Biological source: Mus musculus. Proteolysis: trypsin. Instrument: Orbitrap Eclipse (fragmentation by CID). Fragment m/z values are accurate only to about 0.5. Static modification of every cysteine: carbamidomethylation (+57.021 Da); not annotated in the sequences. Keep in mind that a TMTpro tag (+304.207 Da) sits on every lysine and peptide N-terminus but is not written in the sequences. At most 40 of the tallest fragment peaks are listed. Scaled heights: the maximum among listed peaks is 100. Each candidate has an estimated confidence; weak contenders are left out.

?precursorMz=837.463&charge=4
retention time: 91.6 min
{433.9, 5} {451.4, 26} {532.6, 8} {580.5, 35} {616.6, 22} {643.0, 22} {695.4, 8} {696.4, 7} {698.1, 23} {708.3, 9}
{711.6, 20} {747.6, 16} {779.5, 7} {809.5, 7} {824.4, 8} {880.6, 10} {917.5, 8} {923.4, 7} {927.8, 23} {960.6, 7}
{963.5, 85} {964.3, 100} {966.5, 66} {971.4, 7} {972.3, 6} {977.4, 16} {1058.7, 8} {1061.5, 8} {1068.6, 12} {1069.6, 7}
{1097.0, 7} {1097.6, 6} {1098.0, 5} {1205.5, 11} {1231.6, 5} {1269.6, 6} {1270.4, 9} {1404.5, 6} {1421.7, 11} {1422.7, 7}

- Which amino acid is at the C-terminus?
  K (lysine).

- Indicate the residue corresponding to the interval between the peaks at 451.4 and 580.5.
  The spacing of 129.1 matches glutamate (E), whose residue mass is 129.0.

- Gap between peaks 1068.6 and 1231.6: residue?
  The difference is 163.0, which corresponds to tyrosine (Y), residue mass 163.1.

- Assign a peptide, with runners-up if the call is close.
  VVLYSSDYYVKPVASEETQEK
Conf.: very strong

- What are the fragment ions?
  y1 451.4
y2 580.5
b3 or b8 2+ 616.6
b9 2+ 698.1
y3 708.3
y10 2+ 711.6
b10 2+ 747.6
b4 779.5
y4 809.5
y11 2+ 927.8
b11 2+ 963.5
y12 2+ 977.4
y13 2+ 1058.7
b13 2+ 1061.5
b7 1068.6
b7 13C 1069.6
b16 2+ 1205.5
b8 1231.6
b17 2+ 1269.6
y10 1421.7

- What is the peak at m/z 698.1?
  The ion b9 2+ accounts for m/z 698.1: the first 9 residues (VVLYSSDYY), charge 2+.

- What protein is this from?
  S-arrestin (Sag, P20443), residues 248 to 268.

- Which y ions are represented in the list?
  y1, y2, y3, y4, y10, y11, y12 and y13.

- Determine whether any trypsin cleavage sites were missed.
  The peptide contains none.